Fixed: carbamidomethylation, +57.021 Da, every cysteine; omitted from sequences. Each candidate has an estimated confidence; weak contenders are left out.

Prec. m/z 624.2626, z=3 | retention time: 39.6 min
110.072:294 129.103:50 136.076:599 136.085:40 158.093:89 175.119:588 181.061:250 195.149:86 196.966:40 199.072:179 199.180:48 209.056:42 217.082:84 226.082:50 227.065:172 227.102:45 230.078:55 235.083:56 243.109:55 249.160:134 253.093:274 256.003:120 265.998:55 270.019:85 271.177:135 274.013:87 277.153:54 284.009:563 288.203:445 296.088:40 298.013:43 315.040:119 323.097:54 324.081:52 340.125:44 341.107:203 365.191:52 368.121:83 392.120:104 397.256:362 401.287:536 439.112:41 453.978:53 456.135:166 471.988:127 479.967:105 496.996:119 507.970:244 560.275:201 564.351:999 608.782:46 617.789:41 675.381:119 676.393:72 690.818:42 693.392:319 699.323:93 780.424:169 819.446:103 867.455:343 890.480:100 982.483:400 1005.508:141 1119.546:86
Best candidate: EDNDYDHDSSEYLLR [0.99]
Modified residues: none | Monoisotopic mass: 1869.7653 Da | Explained intensity: 64% | Backbone bonds with an ion: 11 of 14 | Organism: Homo sapiens | Measured neutral mass: 1869.766 Da | Order not shown by the fragments: E1-D4
Assignments: y1 = 175.119, y2 = 288.203, y3 = 401.287, y4 = 564.351, y5 = 693.392, y6 = 780.424, y7 = 867.455, y8 = 982.483, y9 = 1119.546, y9++ = 560.275, y10++ = 617.789, y11++ = 699.323, y1-NH3 = 158.093, y2-NH3 = 271.177, y5-H2O = 675.381, y10-H2O++ = 608.782, b2-H2O = 227.065, b3-H2O = 341.107, b4-H2O = 456.135, a2 = 217.082, int(DN) = 230.078, int(YL-CO) = 249.160, int(DH) = 253.093, int(YL) = 277.153, int(HDS) = 340.125, int(DHD) = 368.121, Imm-H = 110.072, Imm-Y = 136.076

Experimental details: In terms of species, the sample is from Homo sapiens. The data were collected using HCD fragmentation.